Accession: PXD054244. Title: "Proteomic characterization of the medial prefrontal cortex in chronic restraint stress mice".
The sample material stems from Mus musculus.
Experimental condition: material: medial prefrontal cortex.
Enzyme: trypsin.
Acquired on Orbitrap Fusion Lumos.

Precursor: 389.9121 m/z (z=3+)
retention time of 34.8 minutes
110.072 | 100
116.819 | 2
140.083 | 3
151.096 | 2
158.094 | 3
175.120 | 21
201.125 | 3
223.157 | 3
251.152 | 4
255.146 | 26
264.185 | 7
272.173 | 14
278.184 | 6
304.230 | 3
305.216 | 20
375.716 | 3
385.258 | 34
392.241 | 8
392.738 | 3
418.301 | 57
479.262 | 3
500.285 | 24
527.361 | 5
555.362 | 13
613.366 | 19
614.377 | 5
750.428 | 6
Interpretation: [TMTpro]-IHIDIPR
Match confidence: 0.98
Other candidates: -
Formula: C47[13C]7H91N13[15N]2O13
Monoisotopic mass: 1166.7096 Da
Error: +4.1 ppm
Explained intensity: 93%
Precursor neutral mass: 1166.714 Da
Residues whose order the peaks leave open: none
What each peak is: 110.072 -> H immonium, 158.094 -> y1-NH3, 175.120 -> y1, 223.157 -> int HI-CO, 251.152 -> int HI, 255.146 -> y2-NH3, 272.173 -> y2, 278.184 -> b2 2+, 305.216 -> cleaved tag, 375.716 -> y6 2+, 385.258 -> y3, 392.241 -> b4 2+, 418.301 -> b1, 479.262 -> int HIDI, 500.285 -> y4, 527.361 -> a2, 555.362 -> b2, 613.366 -> y5, 750.428 -> y6